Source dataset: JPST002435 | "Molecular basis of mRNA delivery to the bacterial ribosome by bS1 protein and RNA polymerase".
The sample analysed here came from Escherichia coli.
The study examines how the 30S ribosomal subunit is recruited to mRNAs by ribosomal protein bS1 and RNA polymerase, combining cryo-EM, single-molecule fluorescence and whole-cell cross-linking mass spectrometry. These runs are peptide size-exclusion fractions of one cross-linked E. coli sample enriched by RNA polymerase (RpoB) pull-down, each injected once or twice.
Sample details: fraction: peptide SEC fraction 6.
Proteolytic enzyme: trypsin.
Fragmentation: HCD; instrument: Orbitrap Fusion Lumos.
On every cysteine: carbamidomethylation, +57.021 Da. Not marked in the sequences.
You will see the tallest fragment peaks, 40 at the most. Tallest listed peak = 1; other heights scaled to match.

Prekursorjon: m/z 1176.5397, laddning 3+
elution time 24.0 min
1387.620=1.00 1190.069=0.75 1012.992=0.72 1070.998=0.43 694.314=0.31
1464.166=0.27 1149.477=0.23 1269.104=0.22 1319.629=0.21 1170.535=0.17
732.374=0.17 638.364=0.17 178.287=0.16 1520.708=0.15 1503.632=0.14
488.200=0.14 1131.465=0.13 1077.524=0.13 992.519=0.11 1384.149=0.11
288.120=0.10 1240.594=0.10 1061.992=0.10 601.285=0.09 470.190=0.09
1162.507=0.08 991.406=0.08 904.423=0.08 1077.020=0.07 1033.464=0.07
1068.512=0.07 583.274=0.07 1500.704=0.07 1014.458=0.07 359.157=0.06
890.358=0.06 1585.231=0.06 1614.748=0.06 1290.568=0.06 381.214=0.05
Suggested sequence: TADAELCETGTPEQPGKQNLPGAEEGDGFFYAK
P(correct): 99%
Mods: only the fixed ones
Theoretical neutral mass: 3526.5835 Da
Error: +3.9 ppm
Share of listed intensity explained: 96%
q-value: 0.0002
Organism: Escherichia coli
Precursor neutral mass: 3526.597 Da
Order taken from the database: T1-D3, P12-E13, P15-Q18, G22-A23, G26-D27, G28-F30, Y31-K33
Ions assigned:
288.120: b3
359.157: b4
381.214: y3
470.190: b5-H2O
488.200: b5
583.274: b6-H2O
601.285: b6
638.364: internal-PGKQNL
694.314: y13 2+
732.374: y6
890.358: b8
904.423: y8
991.406: b9
1012.992: y19 2+
1014.458: b19 2+
1033.464: y9
1061.992: b20-H2O 2+
1068.512: y20-NH3 2+
1070.998: b20 2+
1077.020: y20 2+
1077.524: y20 2+ isotope
1131.465: b11-H2O
1149.477: b11
1162.507: y10
1170.535: precursor-H2O 3+
1190.069: y22 2+
1240.594: y23 2+
1269.104: y24 2+
1290.568: y12
1319.629: y25 2+
1384.149: y26 2+
1387.620: y13
1464.166: y27 2+
1500.704: y14
1503.632: b14
1520.708: y28 2+
1585.231: y29 2+
1614.748: y15